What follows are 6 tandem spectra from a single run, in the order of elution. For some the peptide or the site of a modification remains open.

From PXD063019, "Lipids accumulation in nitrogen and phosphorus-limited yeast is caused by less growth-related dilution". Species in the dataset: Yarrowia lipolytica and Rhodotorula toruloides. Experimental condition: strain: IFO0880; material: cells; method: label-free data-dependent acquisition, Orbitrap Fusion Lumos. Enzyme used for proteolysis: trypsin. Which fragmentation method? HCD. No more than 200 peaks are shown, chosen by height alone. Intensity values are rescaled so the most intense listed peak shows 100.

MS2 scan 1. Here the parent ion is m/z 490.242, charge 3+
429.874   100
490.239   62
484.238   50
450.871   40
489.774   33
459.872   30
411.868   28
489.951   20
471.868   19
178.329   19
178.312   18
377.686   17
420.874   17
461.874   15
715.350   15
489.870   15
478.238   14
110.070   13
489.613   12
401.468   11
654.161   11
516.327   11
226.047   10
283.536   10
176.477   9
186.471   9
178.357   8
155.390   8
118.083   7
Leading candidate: none found

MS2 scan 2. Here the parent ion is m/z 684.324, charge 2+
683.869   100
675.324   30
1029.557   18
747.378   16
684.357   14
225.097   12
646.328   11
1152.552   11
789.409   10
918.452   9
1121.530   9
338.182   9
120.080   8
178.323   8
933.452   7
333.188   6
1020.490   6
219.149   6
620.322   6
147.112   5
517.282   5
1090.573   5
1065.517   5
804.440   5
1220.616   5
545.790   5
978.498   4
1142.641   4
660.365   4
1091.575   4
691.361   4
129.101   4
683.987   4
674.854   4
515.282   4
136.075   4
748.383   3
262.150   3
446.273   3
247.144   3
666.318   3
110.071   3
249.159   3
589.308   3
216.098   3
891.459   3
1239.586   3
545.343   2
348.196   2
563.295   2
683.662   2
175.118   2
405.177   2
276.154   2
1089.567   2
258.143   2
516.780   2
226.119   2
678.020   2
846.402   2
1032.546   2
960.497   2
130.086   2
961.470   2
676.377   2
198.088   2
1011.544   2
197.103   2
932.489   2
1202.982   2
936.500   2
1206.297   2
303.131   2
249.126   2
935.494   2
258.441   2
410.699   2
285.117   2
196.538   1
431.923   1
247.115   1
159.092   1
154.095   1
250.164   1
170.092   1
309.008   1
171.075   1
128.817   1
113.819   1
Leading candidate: no confident match
Seems to contain ions of: VFTSWTGGGAAASR [z=2] - y1+ 175.118, b2+ 247.144, y2+ 262.150, y3+ 333.188, y7+ 589.308, y8+ 646.328, y9+ 747.378, y10+ 933.452, y11+ 1020.490, y12+ 1121.530

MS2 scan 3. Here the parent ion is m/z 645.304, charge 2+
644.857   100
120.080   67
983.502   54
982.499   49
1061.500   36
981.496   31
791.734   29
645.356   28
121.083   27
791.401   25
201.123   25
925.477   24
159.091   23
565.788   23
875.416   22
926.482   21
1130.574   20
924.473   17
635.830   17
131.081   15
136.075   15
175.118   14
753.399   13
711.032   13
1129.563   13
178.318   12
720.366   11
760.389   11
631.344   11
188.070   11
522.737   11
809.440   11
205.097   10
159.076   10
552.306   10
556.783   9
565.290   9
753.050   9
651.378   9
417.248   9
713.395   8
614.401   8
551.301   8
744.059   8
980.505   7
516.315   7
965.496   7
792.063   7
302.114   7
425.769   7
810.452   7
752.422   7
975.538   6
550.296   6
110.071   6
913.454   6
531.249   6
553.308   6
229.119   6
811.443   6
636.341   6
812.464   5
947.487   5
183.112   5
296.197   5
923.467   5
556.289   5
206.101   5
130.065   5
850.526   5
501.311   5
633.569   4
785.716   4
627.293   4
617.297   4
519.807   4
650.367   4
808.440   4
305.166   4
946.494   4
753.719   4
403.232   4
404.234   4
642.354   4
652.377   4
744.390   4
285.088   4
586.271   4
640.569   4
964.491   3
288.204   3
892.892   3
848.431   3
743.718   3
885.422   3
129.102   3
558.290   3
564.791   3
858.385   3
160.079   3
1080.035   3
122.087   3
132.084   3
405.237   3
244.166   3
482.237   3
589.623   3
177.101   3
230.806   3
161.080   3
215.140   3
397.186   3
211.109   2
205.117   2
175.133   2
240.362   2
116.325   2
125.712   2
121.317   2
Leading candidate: EVWDEDVELR
Probability: 99%
Other contenders: -
Chemical formula: C56H84N14O21
Backbone bonds with an ion: 8 of 9
Order not fixed by the main ion series: E1-V2
Assigned peaks: [(159.091, "W immonium"), (175.118, "y1+"), (201.123, "a2+"), (211.109, "b2-H2O+"), (229.119, "b2+"), (288.204, "y2+"), (397.186, "b3-H2O+"), (417.248, "y3+"), (516.315, "y4+"), (522.737, "y8-NH3++"), (531.249, "y8++"), (631.344, "y5+"), (760.389, "y6+"), (858.385, "y7-NH3+"), (875.416, "y7+"), (1061.500, "y8+")]

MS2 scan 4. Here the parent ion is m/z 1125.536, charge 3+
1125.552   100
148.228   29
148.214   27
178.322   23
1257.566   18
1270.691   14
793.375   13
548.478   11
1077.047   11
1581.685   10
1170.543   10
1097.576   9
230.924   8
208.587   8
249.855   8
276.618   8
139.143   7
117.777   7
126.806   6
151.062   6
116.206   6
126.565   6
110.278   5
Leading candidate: no peptide assigned

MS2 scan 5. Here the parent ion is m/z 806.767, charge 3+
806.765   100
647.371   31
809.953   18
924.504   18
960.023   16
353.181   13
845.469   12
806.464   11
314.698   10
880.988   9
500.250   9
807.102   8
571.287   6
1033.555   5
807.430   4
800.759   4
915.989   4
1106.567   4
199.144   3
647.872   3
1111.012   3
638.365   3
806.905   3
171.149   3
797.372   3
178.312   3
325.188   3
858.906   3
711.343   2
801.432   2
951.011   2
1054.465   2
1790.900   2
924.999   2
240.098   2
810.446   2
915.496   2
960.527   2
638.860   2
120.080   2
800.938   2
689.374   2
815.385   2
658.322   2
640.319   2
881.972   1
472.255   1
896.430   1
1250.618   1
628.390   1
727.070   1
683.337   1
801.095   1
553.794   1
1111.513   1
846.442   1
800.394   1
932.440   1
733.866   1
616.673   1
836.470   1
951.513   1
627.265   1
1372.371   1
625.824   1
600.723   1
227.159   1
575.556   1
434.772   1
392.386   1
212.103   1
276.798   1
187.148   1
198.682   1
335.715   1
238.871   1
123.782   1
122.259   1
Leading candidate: (-17.03)-QQLFASAAPIDPLSRPDLRPSR
Probability: 90%
Other contenders: -
Chemical formula: C107H172N32O32
Backbone bonds with an ion: 9 of 21
Order not fixed by the main ion series: Q1-Q2, P9-D11, P12-D17, L18-R22
Assigned peaks: [(120.080, "F immonium"), (212.103, "a2+"), (240.098, "b2+"), (314.698, "y5++"), (325.188, "a3+"), (353.181, "b3+"), (472.255, "a4+"), (500.250, "b4+"), (571.287, "b5+"), (628.390, "y5+"), (638.365, "y11-H2O++"), (647.371, "y11++"), (647.872, "y11++ isotope"), (658.322, "b6+"), (689.374, "y19+++"), (711.343, "b7-H2O+"), (727.070, "y20+++"), (800.394, "b8+"), (800.759, "p-H2O+++"), (800.938, "y14-H2O++"), (801.095, "p-H2O+++ isotope"), (801.432, "y14-NH3++"), (806.765, "p+++"), (807.102, "p+++ isotope"), (807.430, "p+++ 2nd isotope"), (809.953, "y14++"), (836.470, "y15-H2O++"), (845.469, "y15++"), (880.988, "y16++"), (915.496, "y17-H2O++"), (915.989, "y17-NH3++"), (924.504, "y17++"), (924.999, "y17++ isotope"), (951.011, "y18-H2O++"), (951.513, "y18-H2O++ isotope"), (960.023, "y18++"), (960.527, "y18++ isotope"), (1033.555, "y19++"), (1790.900, "b17+")]

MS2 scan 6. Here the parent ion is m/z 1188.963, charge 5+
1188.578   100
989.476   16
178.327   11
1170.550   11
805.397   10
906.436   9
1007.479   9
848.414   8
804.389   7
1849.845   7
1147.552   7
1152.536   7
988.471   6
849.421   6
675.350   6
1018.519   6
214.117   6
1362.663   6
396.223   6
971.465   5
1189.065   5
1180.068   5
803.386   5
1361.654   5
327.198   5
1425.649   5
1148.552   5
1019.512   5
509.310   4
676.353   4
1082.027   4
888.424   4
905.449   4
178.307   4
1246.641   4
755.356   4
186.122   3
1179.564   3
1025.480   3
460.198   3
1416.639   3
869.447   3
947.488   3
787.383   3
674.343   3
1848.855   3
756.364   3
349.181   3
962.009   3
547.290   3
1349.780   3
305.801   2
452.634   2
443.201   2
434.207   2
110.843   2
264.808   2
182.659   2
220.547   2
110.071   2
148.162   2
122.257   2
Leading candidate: none found